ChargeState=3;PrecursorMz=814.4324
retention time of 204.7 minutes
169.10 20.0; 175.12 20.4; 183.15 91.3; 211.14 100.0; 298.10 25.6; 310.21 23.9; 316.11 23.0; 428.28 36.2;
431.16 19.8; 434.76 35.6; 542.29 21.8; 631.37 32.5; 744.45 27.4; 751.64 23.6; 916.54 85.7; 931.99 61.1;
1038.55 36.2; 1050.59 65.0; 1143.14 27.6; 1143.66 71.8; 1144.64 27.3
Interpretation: EADILPM(ox)ADALAAGGLTALEITLR
Probability correct: 0.90
Formula: C106H181N27O36S
Calculated monoisotopic mass: 2440.2883 Da
Precursor mass error: -5.3 ppm
Explained intensity: 35%
Backbone bonds with an ion: 7 of 23
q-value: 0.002
Protein's organism: Pseudomonas aeruginosa
Measured neutral mass: 2440.275 Da
Peak assignments: 175.12 [y1], 298.10 [b3-H2O], 316.11 [b3], 542.29 [b5], 631.37 [y5], 744.45 [y6], 916.54 [y8], 1143.66 [y11]

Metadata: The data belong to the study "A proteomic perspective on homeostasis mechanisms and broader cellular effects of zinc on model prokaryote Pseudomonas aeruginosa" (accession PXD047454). The material is from Pseudomonas aeruginosa PAO1. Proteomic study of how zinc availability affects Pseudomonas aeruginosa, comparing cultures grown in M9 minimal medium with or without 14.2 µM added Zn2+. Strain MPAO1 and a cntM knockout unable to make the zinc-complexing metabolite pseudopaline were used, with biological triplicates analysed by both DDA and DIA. The sample: material: cells; medium: M9 minimal medium; time: 16 h (mid-log phase). Digestion enzyme: trypsin. Mass spectrometer: Q Exactive.